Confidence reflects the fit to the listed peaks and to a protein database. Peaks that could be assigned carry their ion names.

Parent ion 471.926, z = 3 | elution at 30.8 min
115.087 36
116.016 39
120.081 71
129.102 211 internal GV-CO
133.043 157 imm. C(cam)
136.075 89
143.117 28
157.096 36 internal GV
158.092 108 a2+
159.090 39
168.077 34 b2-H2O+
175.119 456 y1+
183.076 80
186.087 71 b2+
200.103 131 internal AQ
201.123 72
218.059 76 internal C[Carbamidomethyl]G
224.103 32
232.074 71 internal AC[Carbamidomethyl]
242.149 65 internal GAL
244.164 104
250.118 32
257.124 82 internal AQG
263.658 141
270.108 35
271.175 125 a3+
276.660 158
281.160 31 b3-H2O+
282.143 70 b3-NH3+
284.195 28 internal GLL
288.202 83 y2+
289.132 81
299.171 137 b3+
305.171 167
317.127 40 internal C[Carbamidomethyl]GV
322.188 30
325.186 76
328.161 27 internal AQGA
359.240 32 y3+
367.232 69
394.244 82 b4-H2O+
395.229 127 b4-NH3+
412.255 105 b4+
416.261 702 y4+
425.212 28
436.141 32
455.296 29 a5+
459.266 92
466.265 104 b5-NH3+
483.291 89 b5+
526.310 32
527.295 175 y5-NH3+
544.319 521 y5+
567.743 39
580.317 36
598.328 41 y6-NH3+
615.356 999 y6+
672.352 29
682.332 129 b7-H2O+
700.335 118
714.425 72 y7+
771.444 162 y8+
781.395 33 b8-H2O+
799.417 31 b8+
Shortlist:
1. QGLLAC[Carbamidomethyl]GVAQGALR, probability 99%
Formula: C59H104N20O18S
Theoretical neutral mass: 1412.7558 Da
Bond coverage: 12 of 13
Protein: Peptidoglycan recognition protein 1 (PGLYRP1, O75594)
Species: Homo sapiens
Observed mass: 1412.756 Da

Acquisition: The sample was prepared from Homo sapiens. Precursors were fragmented using HCD.